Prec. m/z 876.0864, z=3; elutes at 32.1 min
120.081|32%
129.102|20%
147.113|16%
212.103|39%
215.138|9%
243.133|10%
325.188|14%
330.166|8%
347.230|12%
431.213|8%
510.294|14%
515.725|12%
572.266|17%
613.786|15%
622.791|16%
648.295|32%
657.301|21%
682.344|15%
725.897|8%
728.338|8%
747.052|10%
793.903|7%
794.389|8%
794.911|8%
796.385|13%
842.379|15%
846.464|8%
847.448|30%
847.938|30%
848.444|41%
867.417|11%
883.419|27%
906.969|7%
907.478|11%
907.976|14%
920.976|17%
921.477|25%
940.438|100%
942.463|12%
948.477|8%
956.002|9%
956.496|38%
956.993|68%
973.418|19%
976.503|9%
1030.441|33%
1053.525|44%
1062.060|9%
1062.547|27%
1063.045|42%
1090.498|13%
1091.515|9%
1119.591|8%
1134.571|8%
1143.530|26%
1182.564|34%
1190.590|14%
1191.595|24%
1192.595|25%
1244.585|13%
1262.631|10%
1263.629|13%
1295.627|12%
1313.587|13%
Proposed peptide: AEVHQYNMGLTSLEIGSNGDYTVK
Chance of being right: 99%
PTMs: none
Mass error: -0.3 ppm
Bonds covered: 15 of 23
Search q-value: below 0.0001
Protein's organism: Cellulophaga lytica
Observed mass: 2625.237 Da
Order taken from the database: A1-Y6, S12-L13, G19-D20, T22-V23
Interpreted peaks: 940.438 -> y9, 1053.525 -> y10, 1182.564 -> y11, 1030.441 -> b9, 883.419 -> y8, 1143.530 -> b10, 657.301 -> b12-H2O^2+, 129.102 -> y1-H2O, 973.418 -> b8, 572.266 -> b10^2+, 147.113 -> y1, 622.791 -> b11^2+, 682.344 -> y6, 842.379 -> b7, 613.786 -> b11-H2O^2+, 510.294 -> y4, 796.385 -> y7, 1244.585 -> b11, 1313.587 -> b12-H2O, 515.725 -> b9^2+, 347.230 -> y3, 728.338 -> b6, 330.166 -> internal SLE, 431.213 -> internal TSLE

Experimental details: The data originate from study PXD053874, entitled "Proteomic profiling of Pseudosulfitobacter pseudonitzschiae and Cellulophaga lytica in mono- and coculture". Organisms in this study: Cellulophaga lytica and Pseudosulfitobacter pseudonitzschiae. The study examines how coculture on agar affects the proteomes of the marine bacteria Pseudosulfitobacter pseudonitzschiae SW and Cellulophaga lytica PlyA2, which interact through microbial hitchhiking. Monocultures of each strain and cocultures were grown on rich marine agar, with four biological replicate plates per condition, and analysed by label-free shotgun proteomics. The proteins underwent trypsin digestion. Tandem mass spectra were obtained on Orbitrap Exploris 480 by means of HCD fragmentation.